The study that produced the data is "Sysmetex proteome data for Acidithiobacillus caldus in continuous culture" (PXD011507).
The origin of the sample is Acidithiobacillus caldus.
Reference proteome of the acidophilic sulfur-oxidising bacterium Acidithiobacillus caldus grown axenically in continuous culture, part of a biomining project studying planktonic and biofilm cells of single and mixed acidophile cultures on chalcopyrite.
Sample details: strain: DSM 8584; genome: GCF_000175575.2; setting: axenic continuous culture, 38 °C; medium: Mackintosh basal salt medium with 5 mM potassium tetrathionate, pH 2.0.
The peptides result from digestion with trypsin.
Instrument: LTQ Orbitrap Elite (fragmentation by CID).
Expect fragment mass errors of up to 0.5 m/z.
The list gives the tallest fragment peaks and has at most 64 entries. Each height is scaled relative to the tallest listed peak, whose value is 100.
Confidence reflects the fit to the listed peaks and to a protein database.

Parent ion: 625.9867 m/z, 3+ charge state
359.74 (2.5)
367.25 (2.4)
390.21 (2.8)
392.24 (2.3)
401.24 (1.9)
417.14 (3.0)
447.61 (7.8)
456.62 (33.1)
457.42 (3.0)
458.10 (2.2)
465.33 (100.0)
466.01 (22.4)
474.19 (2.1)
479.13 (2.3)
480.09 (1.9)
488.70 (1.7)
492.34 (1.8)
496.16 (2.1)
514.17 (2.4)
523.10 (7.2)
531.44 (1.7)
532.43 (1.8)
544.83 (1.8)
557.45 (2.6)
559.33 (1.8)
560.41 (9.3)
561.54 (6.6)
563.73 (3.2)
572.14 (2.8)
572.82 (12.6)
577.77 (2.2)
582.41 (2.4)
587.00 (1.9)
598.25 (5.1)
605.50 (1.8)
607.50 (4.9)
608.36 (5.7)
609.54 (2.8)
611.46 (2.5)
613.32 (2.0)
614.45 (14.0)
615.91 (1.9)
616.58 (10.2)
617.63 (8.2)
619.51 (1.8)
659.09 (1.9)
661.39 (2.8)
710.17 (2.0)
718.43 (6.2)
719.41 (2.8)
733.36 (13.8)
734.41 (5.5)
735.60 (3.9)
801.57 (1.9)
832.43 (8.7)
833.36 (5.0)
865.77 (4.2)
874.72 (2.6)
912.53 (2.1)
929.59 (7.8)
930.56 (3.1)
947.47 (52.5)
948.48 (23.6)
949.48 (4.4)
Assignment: FQNVTELNGRIDEANR (toss-up)
Peak labels:
* 466.01 = y8 2+
* 832.43 = b7
* 833.36 = b7 isotope
* 390.21 = b3